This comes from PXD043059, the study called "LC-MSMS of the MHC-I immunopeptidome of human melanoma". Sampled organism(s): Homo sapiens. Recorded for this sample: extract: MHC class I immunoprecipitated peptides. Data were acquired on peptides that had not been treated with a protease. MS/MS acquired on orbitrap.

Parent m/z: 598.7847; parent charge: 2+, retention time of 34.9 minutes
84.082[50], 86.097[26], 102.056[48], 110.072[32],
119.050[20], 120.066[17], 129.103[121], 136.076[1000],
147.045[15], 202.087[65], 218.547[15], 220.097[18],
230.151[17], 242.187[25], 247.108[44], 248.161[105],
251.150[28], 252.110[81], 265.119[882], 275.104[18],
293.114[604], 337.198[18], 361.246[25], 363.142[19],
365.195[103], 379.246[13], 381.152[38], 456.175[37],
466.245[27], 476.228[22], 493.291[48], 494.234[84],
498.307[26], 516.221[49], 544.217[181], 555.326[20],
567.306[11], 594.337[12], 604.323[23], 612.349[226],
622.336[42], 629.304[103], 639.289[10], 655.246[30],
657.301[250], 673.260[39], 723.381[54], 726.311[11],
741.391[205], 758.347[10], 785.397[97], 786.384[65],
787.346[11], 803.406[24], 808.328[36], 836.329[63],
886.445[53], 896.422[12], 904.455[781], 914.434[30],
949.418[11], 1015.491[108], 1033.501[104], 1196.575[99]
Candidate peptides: {"YEYEGGHIKT": "99%"}
Calculated mass: 1195.5510 Da; Mass error: +3.3 ppm; Matched intensity: 75%; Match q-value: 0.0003; Organism: Homo sapiens; Measured neutral mass: 1195.555 Da; Order taken from the database: none
Annotated peaks: 120.066 = y1, 248.161 = y2, 361.246 = y3, 498.307 = y4, 555.326 = y5, 612.349 = y6, 741.391 = y7, 904.455 = y8, 1033.501 = y9, 293.114 = b2, 456.175 = b3, 836.329 = b7, 949.418 = b8, 102.056 = y1-18, 230.151 = y2-18, 594.337 = y6-18, 723.381 = y7-18, 886.445 = y8-18, 1015.491 = y9-18, 275.104 = b2-18, 265.119 = a2, 808.328 = a7, 242.187 = int IK, 251.150 = int HI, 252.110 = int GGH, 365.195 = int GGHI, 379.246 = int HIK, 381.152 = int EGGH, 84.082 = imm(K-17), 86.097 = imm(L/I), 110.072 = imm(H), 136.076 = imm(Y)